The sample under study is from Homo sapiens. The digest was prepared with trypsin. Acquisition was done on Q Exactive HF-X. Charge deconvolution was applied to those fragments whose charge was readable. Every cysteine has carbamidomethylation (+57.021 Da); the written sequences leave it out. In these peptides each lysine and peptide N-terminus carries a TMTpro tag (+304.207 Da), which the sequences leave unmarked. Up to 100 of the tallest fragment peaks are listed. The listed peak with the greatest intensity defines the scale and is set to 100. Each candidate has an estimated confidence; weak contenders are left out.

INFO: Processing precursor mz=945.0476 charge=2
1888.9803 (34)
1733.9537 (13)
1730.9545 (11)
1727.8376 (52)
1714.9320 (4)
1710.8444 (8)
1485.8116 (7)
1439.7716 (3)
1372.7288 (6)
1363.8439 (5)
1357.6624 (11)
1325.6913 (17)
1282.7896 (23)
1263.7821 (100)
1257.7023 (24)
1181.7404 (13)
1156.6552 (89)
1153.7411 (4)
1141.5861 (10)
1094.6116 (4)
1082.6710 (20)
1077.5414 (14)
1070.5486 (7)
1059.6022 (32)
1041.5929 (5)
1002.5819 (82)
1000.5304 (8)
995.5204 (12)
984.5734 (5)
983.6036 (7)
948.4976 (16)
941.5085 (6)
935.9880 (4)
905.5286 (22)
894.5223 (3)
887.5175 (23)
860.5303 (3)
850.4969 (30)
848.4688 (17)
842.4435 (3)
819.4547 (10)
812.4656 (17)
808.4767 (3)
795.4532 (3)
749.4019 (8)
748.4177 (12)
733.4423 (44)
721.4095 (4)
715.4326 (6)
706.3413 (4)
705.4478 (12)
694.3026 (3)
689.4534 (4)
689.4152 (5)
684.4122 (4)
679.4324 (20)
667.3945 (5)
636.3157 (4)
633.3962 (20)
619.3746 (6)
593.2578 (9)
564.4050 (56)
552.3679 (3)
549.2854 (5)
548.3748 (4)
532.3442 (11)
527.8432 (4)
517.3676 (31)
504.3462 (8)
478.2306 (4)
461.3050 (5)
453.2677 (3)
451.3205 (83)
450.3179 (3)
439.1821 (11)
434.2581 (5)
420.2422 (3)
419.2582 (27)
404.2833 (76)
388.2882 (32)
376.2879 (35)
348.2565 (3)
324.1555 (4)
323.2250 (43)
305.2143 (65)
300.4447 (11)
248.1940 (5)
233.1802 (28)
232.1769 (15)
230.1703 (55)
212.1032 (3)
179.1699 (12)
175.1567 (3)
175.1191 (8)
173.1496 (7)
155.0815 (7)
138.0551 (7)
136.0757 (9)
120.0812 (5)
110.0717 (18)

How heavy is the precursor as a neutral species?
1888.081 Da; that is (m/z − 1.00728) times 2.

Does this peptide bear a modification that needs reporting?
Yes. To be listed: deamidation on Q9.

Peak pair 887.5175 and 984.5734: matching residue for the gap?
The interval measures 97.0559 and matches proline (P), residue mass 97.0528.

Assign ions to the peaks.
y1 +K	451.3205
y2 +L	564.4050
y3 +D	679.4324
y4 +Q[+0.9840]	808.4767
y5 +P	905.5286
y6 +P	1002.5819
y7 +G	1059.6022
y8 +P	1156.6552
y9 +T	1257.7023
y10 +D	1372.7288
y11 +L	1485.8116
b1 +V	404.2833
b2 +L	517.3676
b4 +DT	733.4423
b6 +PG	887.5175
b7 +P	984.5734
b10 +PQ[+0.9840]D	1325.6913
y7-H2O	1041.5929
b4-H2O	715.4326
a1	376.2879
a4	705.4478
int(PPQ[+0.9840])	324.1555
int(PPQ[+0.9840]D)	439.1821
int(PGPPQ[+0.9840])	478.2306
int(PGPPQ[+0.9840]D)	593.2578
whole tag	305.2143

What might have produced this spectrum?
VLDTPGPPQ[+0.9840]DLK - high

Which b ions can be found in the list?
b1, b2, b4, b6, b7 and b10.

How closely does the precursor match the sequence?
The calculated m/z is 945.0474, so the error is +0.2 ppm.

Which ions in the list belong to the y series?
y1, y2, y3, y4, y5, y6, y7, y8, y9, y10 and y11.